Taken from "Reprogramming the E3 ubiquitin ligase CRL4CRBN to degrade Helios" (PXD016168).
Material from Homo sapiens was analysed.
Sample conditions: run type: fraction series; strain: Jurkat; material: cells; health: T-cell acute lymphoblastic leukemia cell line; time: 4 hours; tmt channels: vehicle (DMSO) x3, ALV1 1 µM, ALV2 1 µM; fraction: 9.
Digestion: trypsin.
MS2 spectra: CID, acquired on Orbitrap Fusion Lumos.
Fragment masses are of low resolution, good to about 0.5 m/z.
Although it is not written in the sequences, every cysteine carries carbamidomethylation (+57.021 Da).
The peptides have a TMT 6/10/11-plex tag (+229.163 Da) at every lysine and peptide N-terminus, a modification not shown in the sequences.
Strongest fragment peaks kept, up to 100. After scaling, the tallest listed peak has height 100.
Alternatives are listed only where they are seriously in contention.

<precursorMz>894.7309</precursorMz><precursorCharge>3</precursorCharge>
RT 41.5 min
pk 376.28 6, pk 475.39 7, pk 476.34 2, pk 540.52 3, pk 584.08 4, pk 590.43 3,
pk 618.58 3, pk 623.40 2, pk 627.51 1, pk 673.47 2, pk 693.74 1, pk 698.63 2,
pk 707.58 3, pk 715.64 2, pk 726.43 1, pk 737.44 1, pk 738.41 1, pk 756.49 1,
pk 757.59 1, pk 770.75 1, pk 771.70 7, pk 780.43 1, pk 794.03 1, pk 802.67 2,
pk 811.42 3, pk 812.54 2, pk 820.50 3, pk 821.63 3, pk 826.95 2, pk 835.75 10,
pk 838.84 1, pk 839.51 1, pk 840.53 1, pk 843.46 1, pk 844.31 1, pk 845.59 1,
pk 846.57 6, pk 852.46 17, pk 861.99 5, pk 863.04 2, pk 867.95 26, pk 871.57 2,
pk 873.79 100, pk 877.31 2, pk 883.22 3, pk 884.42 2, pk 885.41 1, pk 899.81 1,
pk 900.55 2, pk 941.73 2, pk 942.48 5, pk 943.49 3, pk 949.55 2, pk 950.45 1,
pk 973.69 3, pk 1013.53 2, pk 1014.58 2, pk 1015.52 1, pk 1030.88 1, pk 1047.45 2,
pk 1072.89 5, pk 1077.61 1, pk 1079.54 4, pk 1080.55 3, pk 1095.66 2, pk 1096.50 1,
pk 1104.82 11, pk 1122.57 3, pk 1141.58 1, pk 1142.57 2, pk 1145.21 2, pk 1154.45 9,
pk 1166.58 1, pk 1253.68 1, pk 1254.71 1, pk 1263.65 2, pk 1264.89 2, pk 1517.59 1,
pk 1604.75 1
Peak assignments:
376.28,y1
475.39,y2
540.52,b7++
590.43,y3
707.58,b10++
811.42,b5
812.54,b5 iso1
835.75,b12++
861.99,y12-H2O++
942.48,b6
943.49,b6 iso1
973.69,b14++
1013.53,y6
1079.54,b7
1104.82,b16++
1154.45,b17++
ID: TYEGMMHSSCQQEM(ox)M(ox)DVK, probability 0.99
Molecular formula: C103[13C]8H178N26[15N]2O38S5
Precursor mass error: +1.5 ppm
Intensity explained: 23%
Bond coverage: 9 of 17
Source protein: Acyl-protein thioesterase 1 (LYPLA1, O75608)
Stretches of unproven order: T1-M5, S8-C10, E13-M14